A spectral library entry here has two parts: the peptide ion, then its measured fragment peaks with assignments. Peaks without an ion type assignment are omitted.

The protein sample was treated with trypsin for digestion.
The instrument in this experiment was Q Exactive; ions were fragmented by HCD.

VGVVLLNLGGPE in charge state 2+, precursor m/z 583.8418
* 84.045;8 = Imm-E-H2O
* 86.097;55 = Imm-L/I
* 129.101;10 = a2
* 155.081;8 = internal GP
* 157.096;7 = b2
* 185.164;7 = internal VL-CO
* 213.158;7 = internal VL
* 227.102;12 = y2-H2O
* 228.133;12 = internal LN
* 245.112;100 = y2
* 256.164;35 = b3
* 302.132;28 = y3
* 327.238;9 = a4
* 341.217;8 = internal LLN
* 355.232;11 = b4
* 359.153;25 = y4
* 369.247;23 = internal GVVL
* 440.321;7 = a5
* 468.313;12 = b5
* 472.239;13 = y5
* 586.283;14 = y6
* 699.360;7 = y7
Est. probability: 99%

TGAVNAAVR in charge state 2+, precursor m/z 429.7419
* 72.081;34 = Imm-V
* 74.061;39 = a1
* 131.081;20 = a2
* 141.066;3 = b2-H2O
* 143.117;31 = internal AV-CO
* 159.076;85 = b2
* 171.112;10 = internal AV
* 175.118;19 = y1
* 212.102;6 = b3-H2O
* 228.134;3 = internal GAV
* 230.113;78 = b3
* 274.187;6 = y2
* 285.154;3 = internal AVN
* 301.185;17 = a4
* 329.181;4 = b4
* 345.223;20 = y3
* 416.259;27 = y4
* 513.275;6 = y5-NH3
* 530.302;100 = y5
* 629.370;47 = y6
* 700.407;23 = y7
* 757.431;16 = y8
Est. probability: 99%

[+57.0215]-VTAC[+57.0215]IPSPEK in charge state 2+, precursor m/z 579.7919
* 84.081;19 = Imm-K-NH3
* 86.097;100 = Imm-L/I
* 102.055;8 = Imm-E
* 129.102;88 = a1
* 147.112;14 = y1
* 230.149;11 = a2
* 240.133;34 = b2-H2O
* 258.143;17 = b2
* 311.169;8 = b3-H2O
* 373.208;8 = y3
* 557.291;26 = y5
* 786.370;12 = b7
* 830.402;11 = y7
* 901.441;29 = y8
* 1002.487;18 = y9
Est. probability: 85%

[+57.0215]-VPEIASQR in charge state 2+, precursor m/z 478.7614
* 70.066;27 = Imm-P
* 72.081;20 = Imm-V
* 84.045;7 = Imm-E-H2O
* 86.097;29 = Imm-L/I
* 101.071;4 = Imm-Q
* 102.055;6 = Imm-E
* 129.102;100 = a1
* 175.118;12 = y1
* 199.107;6 = internal PE-CO
* 226.154;3 = a2
* 227.102;12 = internal PE
* 254.149;3 = b2
* 340.187;2 = internal PEI
* 390.207;4 = y3
* 391.711;3 = y7-H2O^2+
* 400.715;49 = y7^2+
* 461.245;12 = y4
* 574.329;16 = y5
* 703.370;16 = y6
* 800.422;49 = y7
Est. probability: 90%